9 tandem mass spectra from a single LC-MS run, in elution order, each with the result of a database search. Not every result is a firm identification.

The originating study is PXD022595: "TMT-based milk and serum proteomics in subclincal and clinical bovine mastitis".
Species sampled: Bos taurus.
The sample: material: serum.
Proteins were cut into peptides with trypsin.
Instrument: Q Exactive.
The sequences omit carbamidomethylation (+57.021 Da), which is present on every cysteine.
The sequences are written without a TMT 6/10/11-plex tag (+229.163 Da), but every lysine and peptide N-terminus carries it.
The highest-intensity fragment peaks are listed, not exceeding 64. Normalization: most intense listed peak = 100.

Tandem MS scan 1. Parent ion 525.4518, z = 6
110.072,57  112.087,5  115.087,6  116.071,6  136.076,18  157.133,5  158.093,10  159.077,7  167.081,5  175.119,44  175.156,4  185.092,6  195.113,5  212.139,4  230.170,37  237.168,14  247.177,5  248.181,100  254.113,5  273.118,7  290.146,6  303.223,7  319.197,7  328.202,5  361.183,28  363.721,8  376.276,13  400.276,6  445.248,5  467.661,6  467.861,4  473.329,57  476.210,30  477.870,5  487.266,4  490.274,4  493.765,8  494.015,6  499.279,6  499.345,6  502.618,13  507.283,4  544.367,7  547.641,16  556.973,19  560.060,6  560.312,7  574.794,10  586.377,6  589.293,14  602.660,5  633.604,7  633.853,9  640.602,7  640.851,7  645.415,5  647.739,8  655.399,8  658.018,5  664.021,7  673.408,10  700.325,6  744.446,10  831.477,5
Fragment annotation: none made
Plausible peptides: none found

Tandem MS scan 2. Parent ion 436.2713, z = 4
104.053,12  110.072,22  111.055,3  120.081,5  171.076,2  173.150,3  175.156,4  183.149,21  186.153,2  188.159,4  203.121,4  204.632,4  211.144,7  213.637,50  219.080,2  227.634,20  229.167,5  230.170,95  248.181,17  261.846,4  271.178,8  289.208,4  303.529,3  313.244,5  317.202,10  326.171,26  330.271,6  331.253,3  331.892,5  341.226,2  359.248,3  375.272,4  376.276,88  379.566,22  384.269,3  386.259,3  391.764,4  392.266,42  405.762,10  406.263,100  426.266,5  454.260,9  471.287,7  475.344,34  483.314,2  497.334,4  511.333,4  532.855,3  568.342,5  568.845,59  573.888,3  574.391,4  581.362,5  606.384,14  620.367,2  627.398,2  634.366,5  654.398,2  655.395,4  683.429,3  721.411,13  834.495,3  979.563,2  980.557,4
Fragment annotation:
376.276	y1
475.344	y2
606.384	y3
721.411	y4
834.495	y5
317.202	b1
454.260	b2
227.634	b2^2+
406.263	b3^2+
271.178	b3^3+
303.529	b4^3+
511.333	b5^2+
341.226	b5^3+
568.845	b6^2+
379.566	b6^3+
634.366	b7^2+
359.248	y1-NH3
289.208	a1
426.266	a2
581.362	parent^3+
183.149	int PL-CO
211.144	int PL
326.171	int PLD
683.429	int KPLD
104.053	M immonium
110.072	H immonium
230.170	intact tag
Plausible peptides:
1. SHKPLDMVK, probability 99%
Modifications: only the fixed ones | Monoisotopic mass: 1741.0529 Da | Mass error: +1.8 ppm | Bonds covered: 8 of 8

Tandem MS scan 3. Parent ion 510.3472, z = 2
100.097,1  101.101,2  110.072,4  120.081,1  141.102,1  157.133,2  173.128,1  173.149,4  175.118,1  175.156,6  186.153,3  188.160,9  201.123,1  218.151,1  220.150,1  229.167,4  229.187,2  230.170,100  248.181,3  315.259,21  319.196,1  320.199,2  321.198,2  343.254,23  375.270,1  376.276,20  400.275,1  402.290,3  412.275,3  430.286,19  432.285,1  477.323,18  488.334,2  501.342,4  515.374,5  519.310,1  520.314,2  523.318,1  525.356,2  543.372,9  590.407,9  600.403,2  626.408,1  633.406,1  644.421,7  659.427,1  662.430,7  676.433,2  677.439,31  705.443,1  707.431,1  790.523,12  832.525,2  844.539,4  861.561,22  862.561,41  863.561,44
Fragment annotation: none made
Plausible peptides: not identified

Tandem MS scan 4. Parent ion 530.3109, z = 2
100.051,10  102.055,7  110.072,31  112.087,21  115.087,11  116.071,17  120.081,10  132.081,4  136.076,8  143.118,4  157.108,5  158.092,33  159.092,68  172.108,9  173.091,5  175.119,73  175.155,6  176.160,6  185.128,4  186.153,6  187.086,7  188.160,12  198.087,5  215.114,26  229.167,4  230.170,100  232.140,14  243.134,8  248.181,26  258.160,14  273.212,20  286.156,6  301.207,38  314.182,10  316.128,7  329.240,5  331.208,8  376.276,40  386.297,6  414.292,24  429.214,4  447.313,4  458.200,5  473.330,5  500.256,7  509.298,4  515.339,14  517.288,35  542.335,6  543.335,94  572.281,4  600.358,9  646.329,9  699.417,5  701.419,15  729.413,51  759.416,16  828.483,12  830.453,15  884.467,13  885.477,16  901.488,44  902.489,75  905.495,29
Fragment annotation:
175.119	y1
232.140	y2
517.288	y4
646.329	y5
759.416	y6
301.207	b1
414.292	b2
543.335	b3
828.483	b5
157.108	y1-H2O
158.092	y1-NH3
215.114	y2-NH3
500.256	y4-NH3
273.212	a1
386.297	a2
515.339	a3
102.055	E immonium
112.087	R-NH3 immonium
230.170	intact tag
Plausible peptides:
1. ALEREGR, probability 60%

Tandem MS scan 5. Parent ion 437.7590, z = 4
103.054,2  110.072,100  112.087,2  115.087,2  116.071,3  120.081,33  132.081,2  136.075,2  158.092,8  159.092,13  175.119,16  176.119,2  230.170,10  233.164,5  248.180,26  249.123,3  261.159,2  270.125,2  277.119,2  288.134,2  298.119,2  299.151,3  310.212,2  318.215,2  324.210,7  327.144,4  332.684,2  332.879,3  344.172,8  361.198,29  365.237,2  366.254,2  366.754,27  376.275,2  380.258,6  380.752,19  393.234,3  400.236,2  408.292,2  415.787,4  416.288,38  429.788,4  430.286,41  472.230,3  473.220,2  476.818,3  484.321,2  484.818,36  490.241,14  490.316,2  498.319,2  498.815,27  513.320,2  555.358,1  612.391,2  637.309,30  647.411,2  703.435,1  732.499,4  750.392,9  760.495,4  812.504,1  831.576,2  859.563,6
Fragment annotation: none made
Plausible peptides: not identified

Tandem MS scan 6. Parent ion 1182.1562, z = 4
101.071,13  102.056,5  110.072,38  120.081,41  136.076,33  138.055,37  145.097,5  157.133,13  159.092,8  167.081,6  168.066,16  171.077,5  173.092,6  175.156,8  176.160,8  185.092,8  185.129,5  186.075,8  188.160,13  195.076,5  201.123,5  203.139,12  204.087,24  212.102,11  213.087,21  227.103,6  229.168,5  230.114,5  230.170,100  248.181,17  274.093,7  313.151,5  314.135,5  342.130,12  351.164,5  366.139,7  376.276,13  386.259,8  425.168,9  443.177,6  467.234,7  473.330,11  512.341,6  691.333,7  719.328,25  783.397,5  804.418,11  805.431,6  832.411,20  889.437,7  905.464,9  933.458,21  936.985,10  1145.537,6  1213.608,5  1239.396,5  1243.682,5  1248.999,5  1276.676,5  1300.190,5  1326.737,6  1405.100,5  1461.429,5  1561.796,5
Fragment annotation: none made
Plausible peptides: unidentified

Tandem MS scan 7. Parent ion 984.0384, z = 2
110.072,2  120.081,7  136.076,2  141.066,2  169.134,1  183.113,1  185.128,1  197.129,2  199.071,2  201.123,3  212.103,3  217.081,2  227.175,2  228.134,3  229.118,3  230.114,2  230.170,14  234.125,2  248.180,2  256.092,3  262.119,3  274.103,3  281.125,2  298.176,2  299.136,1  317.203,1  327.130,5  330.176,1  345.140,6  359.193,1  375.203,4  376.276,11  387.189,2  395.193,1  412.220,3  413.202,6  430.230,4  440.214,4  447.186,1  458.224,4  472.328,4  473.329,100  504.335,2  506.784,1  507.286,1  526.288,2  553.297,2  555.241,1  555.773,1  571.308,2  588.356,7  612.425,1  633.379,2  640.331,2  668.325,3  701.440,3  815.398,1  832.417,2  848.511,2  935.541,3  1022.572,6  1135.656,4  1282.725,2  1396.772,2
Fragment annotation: none made
Plausible peptides: unassigned

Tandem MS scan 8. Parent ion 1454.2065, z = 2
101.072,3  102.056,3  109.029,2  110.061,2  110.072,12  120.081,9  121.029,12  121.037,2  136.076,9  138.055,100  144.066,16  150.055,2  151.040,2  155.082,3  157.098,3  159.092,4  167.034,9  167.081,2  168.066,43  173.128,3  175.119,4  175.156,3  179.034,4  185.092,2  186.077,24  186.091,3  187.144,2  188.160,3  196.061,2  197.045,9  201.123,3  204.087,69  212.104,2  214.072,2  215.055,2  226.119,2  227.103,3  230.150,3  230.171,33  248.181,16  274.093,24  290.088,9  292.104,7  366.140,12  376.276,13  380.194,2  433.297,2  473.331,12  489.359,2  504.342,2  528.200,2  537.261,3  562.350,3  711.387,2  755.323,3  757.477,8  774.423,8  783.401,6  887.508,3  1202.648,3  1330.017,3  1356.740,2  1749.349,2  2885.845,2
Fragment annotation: none made
Plausible peptides: unidentified

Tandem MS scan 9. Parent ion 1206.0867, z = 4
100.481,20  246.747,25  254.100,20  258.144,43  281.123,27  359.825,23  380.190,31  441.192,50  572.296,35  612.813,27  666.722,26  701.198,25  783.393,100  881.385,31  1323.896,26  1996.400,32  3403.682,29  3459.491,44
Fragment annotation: none made
Plausible peptides: unassigned